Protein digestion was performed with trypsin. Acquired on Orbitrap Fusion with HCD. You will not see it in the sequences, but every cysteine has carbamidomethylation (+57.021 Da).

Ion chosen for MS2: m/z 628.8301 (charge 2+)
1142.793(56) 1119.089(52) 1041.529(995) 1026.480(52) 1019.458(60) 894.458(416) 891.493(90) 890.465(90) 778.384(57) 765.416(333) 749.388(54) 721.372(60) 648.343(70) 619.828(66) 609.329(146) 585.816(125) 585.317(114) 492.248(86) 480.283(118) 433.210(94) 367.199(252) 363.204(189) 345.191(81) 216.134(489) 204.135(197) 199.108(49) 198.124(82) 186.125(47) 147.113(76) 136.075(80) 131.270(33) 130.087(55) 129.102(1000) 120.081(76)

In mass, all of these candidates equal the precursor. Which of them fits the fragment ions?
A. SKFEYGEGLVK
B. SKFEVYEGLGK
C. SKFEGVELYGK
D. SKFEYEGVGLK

Choose C, SKFEGVELYGK. Per candidate, the matched b and y ions number 8 for A, 9 for B, 14 for C and 8 for D.

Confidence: 99%
Fragment assignments: 129.10 (y1-18) | 1041.53 (y9) | 216.13 (b2) | 894.46 (y8) | 765.42 (y7) | 367.20 (y3) | 204.14 (y2) | 363.20 (b3) | 609.33 (y5) | 585.82 (y10^2+ isotope) | 480.28 (y4) | 585.32 (y10^2+) | 433.21 (FEGV internal) | 890.47 (b8) | 492.25 (b4) | 198.12 (b2-18) | 345.19 (b3-18) | 136.08 (Imm-Y) | 120.08 (Imm-F) | 147.11 (y1) | 648.34 (b6) | 619.83 (precursor-18^2+) | 130.09 (y1-17) | 199.11 (b2-17) | 186.13 (y2-18)